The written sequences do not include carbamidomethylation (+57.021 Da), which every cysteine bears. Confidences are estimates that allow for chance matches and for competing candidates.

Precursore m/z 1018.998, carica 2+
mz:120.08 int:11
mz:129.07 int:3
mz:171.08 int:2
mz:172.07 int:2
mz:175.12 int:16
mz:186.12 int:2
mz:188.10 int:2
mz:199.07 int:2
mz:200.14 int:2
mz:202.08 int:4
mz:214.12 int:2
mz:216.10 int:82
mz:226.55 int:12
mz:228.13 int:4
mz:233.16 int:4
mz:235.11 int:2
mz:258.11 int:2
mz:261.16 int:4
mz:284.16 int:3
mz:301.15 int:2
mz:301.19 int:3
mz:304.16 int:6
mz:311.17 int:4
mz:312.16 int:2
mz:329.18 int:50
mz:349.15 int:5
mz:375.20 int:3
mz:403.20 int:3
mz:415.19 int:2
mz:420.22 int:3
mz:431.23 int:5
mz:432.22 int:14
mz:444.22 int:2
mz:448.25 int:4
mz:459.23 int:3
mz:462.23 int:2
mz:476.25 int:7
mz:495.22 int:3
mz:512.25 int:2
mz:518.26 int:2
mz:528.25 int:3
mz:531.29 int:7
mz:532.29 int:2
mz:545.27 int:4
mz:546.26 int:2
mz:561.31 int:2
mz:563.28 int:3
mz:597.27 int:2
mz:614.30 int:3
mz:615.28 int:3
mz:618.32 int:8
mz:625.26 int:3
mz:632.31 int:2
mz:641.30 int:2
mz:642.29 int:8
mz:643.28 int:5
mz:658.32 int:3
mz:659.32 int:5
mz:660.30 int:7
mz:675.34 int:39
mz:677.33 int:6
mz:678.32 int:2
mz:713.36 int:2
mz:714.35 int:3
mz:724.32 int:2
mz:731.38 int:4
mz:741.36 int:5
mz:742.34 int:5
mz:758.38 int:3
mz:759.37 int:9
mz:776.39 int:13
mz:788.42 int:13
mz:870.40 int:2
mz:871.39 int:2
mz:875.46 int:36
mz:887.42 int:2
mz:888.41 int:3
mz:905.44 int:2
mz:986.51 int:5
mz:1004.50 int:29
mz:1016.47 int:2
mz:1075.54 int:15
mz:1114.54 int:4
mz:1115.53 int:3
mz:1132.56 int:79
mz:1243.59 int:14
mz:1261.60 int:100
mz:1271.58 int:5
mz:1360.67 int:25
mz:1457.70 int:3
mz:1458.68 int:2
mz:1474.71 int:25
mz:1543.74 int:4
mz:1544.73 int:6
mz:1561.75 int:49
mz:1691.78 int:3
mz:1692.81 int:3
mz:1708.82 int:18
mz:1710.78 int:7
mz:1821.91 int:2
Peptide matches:
1. TNLFSNVEGAESLGSVQER | 99%
Modifications: none
Formula: C85H137N25O33
Bond coverage: 17 of 18
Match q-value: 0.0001
From protein: Fructose-2,6-bisphosphatase (Ferpe_0167, H9U9X5)
Order taken from the database: T1-N2
Peak annotations:
m/z 120.08: immonium F
m/z 129.07: GA internal
m/z 175.12: y1
m/z 186.12: NV-CO internal
m/z 188.10: a2
m/z 199.07: b2-NH3
m/z 200.14: NL-CO internal
m/z 202.08: SN internal
m/z 214.12: NV internal
m/z 216.10: b2
m/z 228.13: NL internal
m/z 233.16: LF-CO internal
m/z 235.11: FS internal
m/z 258.11: QE internal
m/z 261.16: LF internal
m/z 301.15: SNV internal
m/z 301.19: a3
m/z 304.16: y2
m/z 311.17: b3-H2O
m/z 312.16: b3-NH3
m/z 329.18: b3
m/z 349.15: FSN internal
m/z 375.20: NLF internal
m/z 415.19: y3-NH3
m/z 432.22: y3
m/z 459.23: b4-NH3
m/z 462.23: NLFS internal
m/z 476.25: b4
m/z 531.29: y4
m/z 545.27: b5-H2O
m/z 546.26: b5-NH3
m/z 563.28: b5
m/z 618.32: y5
m/z 658.32: y6-NH3
m/z 659.32: b6-H2O
m/z 660.30: b6-NH3
m/z 675.34: y6
m/z 758.38: b7-H2O
m/z 759.37: b7-NH3
m/z 776.39: b7
m/z 788.42: y7
m/z 875.46: y8
m/z 887.42: b8-H2O
m/z 888.41: b8-NH3
m/z 905.44: b8
m/z 1004.50: y9
m/z 1016.47: b10-NH3
m/z 1075.54: y10
m/z 1114.54: y11-H2O
m/z 1115.53: y11-NH3
m/z 1132.56: y11
m/z 1243.59: y12-H2O
m/z 1261.60: y12
m/z 1360.67: y13
m/z 1457.70: y14-NH3
m/z 1474.71: y14
m/z 1543.74: y15-H2O
m/z 1544.73: y15-NH3
m/z 1561.75: y15
m/z 1691.78: y16-NH3
m/z 1708.82: y16
m/z 1821.91: y17

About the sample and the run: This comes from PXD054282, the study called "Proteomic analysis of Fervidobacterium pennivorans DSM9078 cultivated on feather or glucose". Origin (species): Fervidobacterium pennivorans DSM 9078. The sample: strain: DSM 9078; genome: CP003260. Protein cleavage by trypsin. Data were collected on Orbitrap Exploris 480.